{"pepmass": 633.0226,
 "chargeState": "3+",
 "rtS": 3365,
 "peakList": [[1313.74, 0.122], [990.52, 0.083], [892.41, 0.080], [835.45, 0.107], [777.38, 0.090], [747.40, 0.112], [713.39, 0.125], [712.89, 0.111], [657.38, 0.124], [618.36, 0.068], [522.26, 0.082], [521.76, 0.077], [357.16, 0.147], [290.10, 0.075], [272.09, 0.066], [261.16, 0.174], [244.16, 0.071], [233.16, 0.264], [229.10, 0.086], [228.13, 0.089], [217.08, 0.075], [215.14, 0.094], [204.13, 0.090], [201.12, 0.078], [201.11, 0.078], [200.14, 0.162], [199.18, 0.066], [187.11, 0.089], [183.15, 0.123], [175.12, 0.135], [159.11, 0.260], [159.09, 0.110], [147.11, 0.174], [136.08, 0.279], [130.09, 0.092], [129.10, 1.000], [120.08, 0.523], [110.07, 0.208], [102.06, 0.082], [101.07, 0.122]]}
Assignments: 175.12 (y1 +R) | 618.36 (y6) | 747.40 (y7 +E) | 990.52 (y9 +DK) | 1313.74 (y12 +PLL) | 657.38 (y12^2) | 835.45 (y15^2 +PMQ) | 712.89 (y13-17^2) | 101.07 (imm(Q)) | 102.06 (imm(E)) | 713.39 (y13-17^2 iso1)
First choice: KVPMQPLLDKESSAVVR
Match probability: 90%
PTMs: none; Formula: C83H145N23O25S; Calculated mass: 1896.0503 Da; Mass error: -2.3 ppm; Share of listed intensity explained: 20%; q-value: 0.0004; Neutral mass: 1896.046 Da

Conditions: Organism(s): Drosophila melanogaster. Enzyme: trypsin. The measurements used Q Exactive as the mass spectrometer and HCD for fragmentation.